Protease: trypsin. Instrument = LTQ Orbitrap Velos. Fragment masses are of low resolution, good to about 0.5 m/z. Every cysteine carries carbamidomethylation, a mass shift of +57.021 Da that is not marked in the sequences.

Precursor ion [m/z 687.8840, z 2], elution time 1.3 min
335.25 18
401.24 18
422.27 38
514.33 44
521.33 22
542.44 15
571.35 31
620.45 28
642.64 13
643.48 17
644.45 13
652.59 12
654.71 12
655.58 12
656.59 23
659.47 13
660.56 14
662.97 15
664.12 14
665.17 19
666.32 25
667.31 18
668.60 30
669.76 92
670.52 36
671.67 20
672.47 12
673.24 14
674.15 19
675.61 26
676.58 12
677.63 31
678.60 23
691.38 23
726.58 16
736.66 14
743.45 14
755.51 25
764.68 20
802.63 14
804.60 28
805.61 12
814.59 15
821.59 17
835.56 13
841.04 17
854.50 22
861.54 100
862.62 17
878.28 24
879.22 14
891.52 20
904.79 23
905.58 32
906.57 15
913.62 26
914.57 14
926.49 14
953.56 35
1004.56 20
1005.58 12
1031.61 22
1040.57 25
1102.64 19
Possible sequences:
1. [+26.0157]-VM[+15.9949]AGLGIAVVSTSK: 90%
Error: -3.9 ppm
Share of listed intensity explained: 39%
Backbone bonds with an ion: 10 of 13
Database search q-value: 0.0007
Neutral mass: 1373.753 Da
Residues the ladder does not order: V1-M2, T12-K14
Peak labels:
861.54	y9
514.33	b5
422.27	y4
953.56	b10
571.35	b6
804.60	y8
620.45	y6
755.51	b8
666.32	b7-H2O
1040.57	b11
691.38	y7
1031.61	y11
521.33	y5
854.50	b9
1102.64	y12
401.24	b4
335.25	y3
862.62	y9 isotope
805.61	y8 isotope